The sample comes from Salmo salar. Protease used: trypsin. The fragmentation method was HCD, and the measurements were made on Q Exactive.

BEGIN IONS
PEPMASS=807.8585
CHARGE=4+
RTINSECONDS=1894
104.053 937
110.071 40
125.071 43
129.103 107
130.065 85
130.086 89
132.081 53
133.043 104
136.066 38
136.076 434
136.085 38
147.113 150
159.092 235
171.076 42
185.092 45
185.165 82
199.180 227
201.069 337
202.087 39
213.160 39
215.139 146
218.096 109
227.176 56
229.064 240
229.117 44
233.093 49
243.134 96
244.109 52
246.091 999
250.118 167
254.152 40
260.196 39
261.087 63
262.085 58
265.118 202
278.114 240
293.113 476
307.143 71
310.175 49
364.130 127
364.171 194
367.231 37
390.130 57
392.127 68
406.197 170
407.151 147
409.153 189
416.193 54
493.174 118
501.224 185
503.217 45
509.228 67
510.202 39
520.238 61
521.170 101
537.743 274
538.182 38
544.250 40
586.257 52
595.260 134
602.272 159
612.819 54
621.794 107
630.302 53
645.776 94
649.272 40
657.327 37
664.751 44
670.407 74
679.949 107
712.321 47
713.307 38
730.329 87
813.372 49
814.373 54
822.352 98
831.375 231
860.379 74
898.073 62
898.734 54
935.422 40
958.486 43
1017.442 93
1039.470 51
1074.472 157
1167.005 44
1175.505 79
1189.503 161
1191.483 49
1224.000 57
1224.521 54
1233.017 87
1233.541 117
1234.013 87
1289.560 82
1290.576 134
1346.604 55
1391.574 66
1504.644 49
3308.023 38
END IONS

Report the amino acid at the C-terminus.
K = lysine.

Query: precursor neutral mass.
Mass (neutral) 3227.405 Da, computed as (m/z − 1.00728) × 4.

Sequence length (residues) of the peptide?
28 residues.

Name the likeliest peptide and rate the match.
1. MNYELLDSNARPTATC[Carbamidomethyl]TTN[Deamidated]GWTQTHGC[Carbamidomethyl]K: 99%

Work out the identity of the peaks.
imm M 104.053, imm H 110.071, y1-H2O 129.103, y1-NH3 130.086, imm C(cam) 133.043, imm Y 136.076, y1 147.113, imm W 159.092, int(LL-CO) 199.180, int(EL-CO) 215.139, a2 218.096, int(LL) 227.176, b2-NH3 229.064, int(LD) 229.117, int(EL) 243.134, int(GW) 244.109, b2 246.091, int(NY-CO) 250.118, int(TC[Carbamidomethyl]) 262.085, int(YE-CO) 265.118, int(NY) 278.114, int(YE) 293.113, y2 307.143, y3 364.171, b3-NH3 392.127, int(YEL) 406.197, b3 409.153, y7++ 416.193, y4 501.224, y8++ 509.228, int(NYEL) 520.238, b4-NH3 521.170, y9++ 537.743, y10-H2O++ 586.257, y10++ 595.260, y5 602.272, y11++ 645.776, y6-H2O 712.321, y6-NH3 713.307, y6 730.329, y7-H2O 813.372, y22+++ 822.352, y7 831.375, y8 1017.442, y18++ 1039.470, y9 1074.472, y21-NH3++ 1167.005, y21++ 1175.505, y10 1189.503, y22-NH3++ 1224.521, y22++ 1233.017, y23++ 1289.560, y11 1290.576, y12 1391.574

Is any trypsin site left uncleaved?
No site was missed.